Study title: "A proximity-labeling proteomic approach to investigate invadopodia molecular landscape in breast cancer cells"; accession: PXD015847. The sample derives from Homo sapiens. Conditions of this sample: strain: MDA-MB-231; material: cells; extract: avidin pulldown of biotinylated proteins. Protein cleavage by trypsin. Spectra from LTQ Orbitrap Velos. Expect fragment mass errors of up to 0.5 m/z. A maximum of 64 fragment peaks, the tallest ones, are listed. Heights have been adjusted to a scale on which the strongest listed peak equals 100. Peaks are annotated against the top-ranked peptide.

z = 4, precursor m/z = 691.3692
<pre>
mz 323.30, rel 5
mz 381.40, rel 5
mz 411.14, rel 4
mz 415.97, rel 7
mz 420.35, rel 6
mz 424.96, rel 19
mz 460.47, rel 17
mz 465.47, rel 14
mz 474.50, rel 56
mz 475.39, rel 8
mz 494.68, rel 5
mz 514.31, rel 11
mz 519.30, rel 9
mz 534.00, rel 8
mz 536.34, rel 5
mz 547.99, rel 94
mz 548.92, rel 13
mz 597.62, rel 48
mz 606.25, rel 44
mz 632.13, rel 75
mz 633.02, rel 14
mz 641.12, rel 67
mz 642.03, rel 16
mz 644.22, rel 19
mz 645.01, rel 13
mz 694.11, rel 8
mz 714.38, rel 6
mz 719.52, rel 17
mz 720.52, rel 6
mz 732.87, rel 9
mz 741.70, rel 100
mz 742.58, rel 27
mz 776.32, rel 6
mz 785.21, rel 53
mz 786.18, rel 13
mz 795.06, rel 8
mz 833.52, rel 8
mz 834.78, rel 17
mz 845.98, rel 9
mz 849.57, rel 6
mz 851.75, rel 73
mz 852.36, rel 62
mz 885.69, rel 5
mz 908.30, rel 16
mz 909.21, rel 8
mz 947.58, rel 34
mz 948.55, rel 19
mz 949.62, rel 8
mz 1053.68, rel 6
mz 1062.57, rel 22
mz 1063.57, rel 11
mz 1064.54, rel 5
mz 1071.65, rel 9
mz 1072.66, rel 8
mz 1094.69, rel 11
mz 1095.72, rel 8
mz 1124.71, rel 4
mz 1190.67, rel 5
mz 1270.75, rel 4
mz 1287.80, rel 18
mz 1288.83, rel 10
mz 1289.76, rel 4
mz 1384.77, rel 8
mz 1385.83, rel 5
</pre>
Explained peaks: y4 519.30; y5 +S 606.25; y6 +L 719.52; y7 +N 833.52; y8 +N 947.58; y8²⁺ 474.50; y9 +D 1062.57; y10 +K 1190.67; y11 +P 1287.80; y12 +P 1384.77; y13²⁺ +P 741.70; y14²⁺ +S 785.21; y15²⁺ +V 834.78; y16²⁺ +F 908.30; y21³⁺ 795.06; b4 381.40; b8 849.57; b12²⁺ 641.12; y11-NH3 1270.75; b18³⁺ or y11²⁺ 644.22; y6 iso1 720.52; y9 iso1 1063.57; y11 iso1 1288.83; y12 iso1 1385.83
Candidate: (pyro)-QVAVRPQSVFVSPPPKDNNLSC(cam)ALR [90%]
Formula: C121H196N36O36S
Calculated monoisotopic mass: 2761.4334 Da
Matched intensity: 44%
Bonds covered: 15 of 24
Species: Homo sapiens
Observed mass: 2761.448 Da
Order not fixed by the main ion series: Q1-V4, R5-S8, C22-R25